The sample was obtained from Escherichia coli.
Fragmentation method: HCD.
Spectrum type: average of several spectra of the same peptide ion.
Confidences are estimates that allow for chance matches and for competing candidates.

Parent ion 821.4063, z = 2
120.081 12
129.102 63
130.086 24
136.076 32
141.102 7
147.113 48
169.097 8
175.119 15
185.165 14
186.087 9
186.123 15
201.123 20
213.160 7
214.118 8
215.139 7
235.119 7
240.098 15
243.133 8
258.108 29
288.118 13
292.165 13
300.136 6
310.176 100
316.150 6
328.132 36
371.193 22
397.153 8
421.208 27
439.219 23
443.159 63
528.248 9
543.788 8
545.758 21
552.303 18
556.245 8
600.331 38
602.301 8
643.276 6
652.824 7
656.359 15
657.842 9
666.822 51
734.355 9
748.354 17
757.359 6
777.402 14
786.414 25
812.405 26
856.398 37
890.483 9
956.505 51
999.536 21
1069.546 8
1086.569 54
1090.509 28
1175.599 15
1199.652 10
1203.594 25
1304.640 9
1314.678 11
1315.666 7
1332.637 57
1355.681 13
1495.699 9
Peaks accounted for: 147.11 y1 +K, 310.18 y2 +Y, 439.22 y3 +E, 552.30 y4 +L, 786.41 y6 +PH, 999.54 y8 +GR, 1086.57 y9 +S, 543.79 y9++, 1199.65 y10 +I, 600.33 y10++, 1314.68 y11 +D, 657.84 y11++, 328.13 b3 +C(+39.99)AL, 443.16 b4 +D, 556.25 b5 +I, 643.28 b6 +S, 856.40 b8 +GR, 1090.51 b10 +PH, 545.76 b10++, 1203.59 b11 +L, 602.30 b11++, 1332.64 b12 +E, 666.82 b12++, 1495.70 b13 +Y, 748.35 b13++, 129.10 y1-H2O, 130.09 y1-NH3, 292.17 y2-H2O, 421.21 y3-H2O, 1069.55 y9-NH3, 300.14 a3, 528.25 a5, 1175.60 a11, 1304.64 a12, 812.41 parent-H2O++, 201.12 internal IS, 215.14 internal LE-CO, 235.12 internal PH, 243.13 internal LE, 316.15 internal DIS, 136.08 immonium Y, 1315.67 y11 isotope
Best candidate: C(+39.99)ALDISGRPHLEYK
Conf.: confident
Modified residues: cyclised carbamidomethylation on C1
Theoretical neutral mass: 1640.7981 Da
Share of listed intensity explained: 77%
Cleavages seen: 9 of 13
Protein: Histidine biosynthesis bifunctional protein HisB (hisB, P06987)
Residues: 269-282
Organism: Escherichia coli